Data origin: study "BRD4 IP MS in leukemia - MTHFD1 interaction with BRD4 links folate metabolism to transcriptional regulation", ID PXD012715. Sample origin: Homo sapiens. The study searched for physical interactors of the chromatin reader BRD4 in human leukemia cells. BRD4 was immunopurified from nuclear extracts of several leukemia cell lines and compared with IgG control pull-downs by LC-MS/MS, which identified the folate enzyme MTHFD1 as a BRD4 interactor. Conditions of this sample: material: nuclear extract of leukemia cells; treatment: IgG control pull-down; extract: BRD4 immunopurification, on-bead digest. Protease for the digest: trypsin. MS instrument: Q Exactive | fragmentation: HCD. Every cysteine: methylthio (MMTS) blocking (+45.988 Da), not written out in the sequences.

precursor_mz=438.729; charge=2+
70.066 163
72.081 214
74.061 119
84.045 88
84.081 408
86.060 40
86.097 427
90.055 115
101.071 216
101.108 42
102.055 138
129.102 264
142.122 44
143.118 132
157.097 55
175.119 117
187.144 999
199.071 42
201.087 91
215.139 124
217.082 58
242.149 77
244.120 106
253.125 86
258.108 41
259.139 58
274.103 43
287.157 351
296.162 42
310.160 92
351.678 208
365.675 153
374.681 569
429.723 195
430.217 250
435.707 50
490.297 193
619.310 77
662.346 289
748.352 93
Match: KPIDM(ox)EK (very low); alternatively KP(ox)IDMEK (very low)
Measured neutral mass: 875.443 Da
Peak annotations, assuming the first: 748.352 is y_6; 374.681 is y_6++; 365.675 is b_6++; 129.102 is y_1-H2O; 101.108 is a_1; 429.723 is parent-H2O++; 430.217 is parent-NH3++; 70.066 is P immonium; 84.045 is E-H2O immonium; 84.081 is K-NH3 immonium; 86.097 is L/I immonium; 102.055 is E immonium